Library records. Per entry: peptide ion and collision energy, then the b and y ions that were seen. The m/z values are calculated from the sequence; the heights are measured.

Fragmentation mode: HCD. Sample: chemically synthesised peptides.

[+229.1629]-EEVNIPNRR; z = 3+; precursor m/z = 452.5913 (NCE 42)
-----
175.119 / 0.490 (y1)
271.662 / 0.140 (y4^2)
328.204 / 0.030 (y5^2)
331.220 / 0.120 (y2)
359.213 / 0.280 (b1)
385.225 / 0.060 (y6^2)
434.759 / 0.060 (y7^2)
445.263 / 0.020 (y3)
488.255 / 1.000 (b2)
499.281 / 0.050 (y8^2)
542.316 / 0.200 (y4)
587.324 / 0.490 (b3)
655.400 / 0.010 (y5)
701.367 / 0.520 (b4)
769.443 / 0.020 (y6)
814.451 / 0.020 (b5)
-----

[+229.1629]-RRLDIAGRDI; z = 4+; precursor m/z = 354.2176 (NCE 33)
-----
181.462 / 0.040 (b2^3)
219.157 / 0.010 (b3^3)
247.129 / 0.010 (y2)
257.499 / 1.000 (b4^3)
271.690 / 0.020 (b2^2)
295.194 / 0.020 (b5^3)
328.232 / 0.010 (b3^2)
385.745 / 0.120 (b4^2)
460.251 / 0.120 (y4)
506.317 / 0.020 (b7^2)
531.289 / 0.230 (y5)
644.373 / 0.120 (y6)
-----

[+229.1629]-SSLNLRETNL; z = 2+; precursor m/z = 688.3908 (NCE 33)
-----
246.145 / 0.235 (y2)
317.202 / 0.471 (b1)
347.193 / 0.118 (y3)
404.234 / 0.353 (b2)
450.777 / 0.706 (b6^2)
515.298 / 0.471 (b7^2)
517.318 / 0.471 (b3)
565.822 / 0.235 (b8^2)
622.843 / 1.000 (b9^2)
631.361 / 1.000 (b4)
744.445 / 0.529 (b5)
745.420 / 0.353 (y6)
859.463 / 0.177 (y7)
972.547 / 0.118 (y8)
1059.579 / 0.353 (y9)
-----

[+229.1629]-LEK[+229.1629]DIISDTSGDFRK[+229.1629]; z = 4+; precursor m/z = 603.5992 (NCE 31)
-----
340.226 / 1.000 (y3^2)
376.276 / 0.020 (y1)
472.297 / 0.010 (b2)
472.794 / 0.110 (b4^2)
520.290 / 0.090 (y7^2)
529.337 / 0.030 (b5^2)
585.879 / 0.020 (b6^2)
686.908 / 0.040 (b8^2)
734.404 / 0.020 (y11^2)
866.972 / 0.120 (b12^2)
-----

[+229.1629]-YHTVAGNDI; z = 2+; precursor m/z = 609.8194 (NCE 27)
-----
132.102 / 0.010 (y1)
247.129 / 0.080 (y2)
361.172 / 0.040 (y3)
365.708 / 0.090 (b4^2)
393.234 / 0.020 (b1)
401.226 / 0.180 (b5^2)
418.193 / 0.040 (y4)
429.737 / 0.120 (b6^2)
486.759 / 0.240 (b7^2)
489.230 / 0.160 (y5)
530.292 / 0.070 (b2)
544.272 / 1.000 (b8^2)
588.299 / 0.040 (y6)
631.340 / 0.100 (b3)
689.346 / 0.020 (y7)
730.409 / 0.280 (b4)
801.446 / 0.170 (b5)
858.467 / 0.070 (b6)
972.510 / 0.030 (b7)
1087.537 / 0.020 (b8)
-----

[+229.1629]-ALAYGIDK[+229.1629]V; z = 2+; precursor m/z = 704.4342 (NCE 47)
-----
301.207 / 1.000 (b1)
414.291 / 0.650 (b2)
475.344 / 0.320 (y2)
485.328 / 0.410 (b3)
590.371 / 0.070 (y3)
648.392 / 0.100 (b4)
703.455 / 0.020 (y4)
705.413 / 0.130 (b5)
760.477 / 0.050 (y5)
818.497 / 0.020 (b6)
923.540 / 0.030 (y6)
933.524 / 0.040 (b7)
994.577 / 0.020 (y7)
1107.661 / 0.010 (y8)
-----

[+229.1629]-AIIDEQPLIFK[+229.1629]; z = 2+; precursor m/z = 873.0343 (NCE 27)
-----
376.276 / 0.333 (y1)
414.291 / 0.667 (b2)
523.344 / 0.667 (y2)
527.375 / 0.333 (b3)
642.402 / 1.000 (b4)
771.445 / 0.333 (b5)
846.565 / 1.000 (y5)
899.504 / 1.000 (b6)
1103.666 / 0.333 (y7)
-----

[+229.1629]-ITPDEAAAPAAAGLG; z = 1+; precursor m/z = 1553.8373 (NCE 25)
-----
343.254 / 0.040 (b1)
444.302 / 0.130 (b2)
556.309 / 0.170 (y7)
627.346 / 0.040 (y8)
656.382 / 0.210 (b4)
785.424 / 0.110 (b5)
856.461 / 0.140 (b6)
927.498 / 0.300 (b7)
998.536 / 1.000 (b8)
1095.588 / 0.020 (b9)
1110.543 / 0.080 (y13)
1166.625 / 0.110 (b10)
1211.590 / 0.050 (y14)
1237.663 / 0.160 (b11)
1308.700 / 0.200 (b12)
1365.721 / 0.060 (b13)
1478.805 / 0.130 (b14)
-----

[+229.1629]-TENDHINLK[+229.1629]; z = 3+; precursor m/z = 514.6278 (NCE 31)
-----
376.276 / 0.260 (y1)
413.698 / 1.000 (b5^2)
427.276 / 0.070 (y5^2)
460.260 / 0.030 (b2)
470.240 / 0.180 (b6^2)
484.790 / 0.030 (y6^2)
489.360 / 0.210 (y2)
527.262 / 0.290 (b7^2)
574.303 / 0.040 (b3)
583.804 / 0.060 (b8^2)
603.403 / 0.950 (y3)
689.330 / 0.670 (b4)
716.487 / 0.260 (y4)
826.389 / 0.240 (b5)
-----